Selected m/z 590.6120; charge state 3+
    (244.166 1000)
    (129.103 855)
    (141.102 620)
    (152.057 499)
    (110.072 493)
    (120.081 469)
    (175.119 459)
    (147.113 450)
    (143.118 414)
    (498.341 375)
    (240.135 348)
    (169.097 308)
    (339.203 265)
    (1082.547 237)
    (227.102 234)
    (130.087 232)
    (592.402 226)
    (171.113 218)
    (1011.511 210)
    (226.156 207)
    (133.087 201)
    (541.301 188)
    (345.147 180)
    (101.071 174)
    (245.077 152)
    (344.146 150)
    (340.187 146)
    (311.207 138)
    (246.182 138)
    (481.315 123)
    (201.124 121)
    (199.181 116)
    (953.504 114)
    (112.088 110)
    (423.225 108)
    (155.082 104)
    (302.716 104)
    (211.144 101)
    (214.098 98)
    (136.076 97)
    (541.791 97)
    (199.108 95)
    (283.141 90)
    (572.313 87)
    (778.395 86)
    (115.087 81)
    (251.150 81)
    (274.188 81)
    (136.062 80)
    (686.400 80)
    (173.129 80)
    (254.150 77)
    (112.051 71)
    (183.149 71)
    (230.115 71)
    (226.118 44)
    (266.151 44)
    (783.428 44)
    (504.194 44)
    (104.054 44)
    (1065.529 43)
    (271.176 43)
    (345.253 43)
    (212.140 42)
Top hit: AVSVPELT(+79.97)QQMFDPK
Confidence in the match: 0.50
Also possible: AVS(+79.97)VPELTQQMFDPK 0.05
Too few site-determining ions to place the modification firmly.
Neutral mass: 1768.814 Da
Ion assignments, assuming the first: {"147.11": "y1", "244.17": "y2", "171.11": "b2", "129.10": "y1-H2O", "130.09": "y1-NH3", "226.16": "y2-H2O", "240.14": "b3-H2O", "339.20": "b4-H2O", "143.12": "a2", "340.19": "internal PEL", "101.07": "imm Q", "104.05": "imm M", "120.08": "imm F"}

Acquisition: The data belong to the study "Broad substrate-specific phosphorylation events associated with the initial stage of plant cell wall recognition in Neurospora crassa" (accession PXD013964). Species: Neurospora crassa. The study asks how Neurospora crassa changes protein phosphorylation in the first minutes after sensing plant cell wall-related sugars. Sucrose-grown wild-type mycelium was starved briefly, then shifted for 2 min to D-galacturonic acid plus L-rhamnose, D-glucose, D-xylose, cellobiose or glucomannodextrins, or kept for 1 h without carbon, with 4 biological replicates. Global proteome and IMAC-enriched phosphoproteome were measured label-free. The digest was prepared with trypsin. Acquisition instrument: Q Exactive.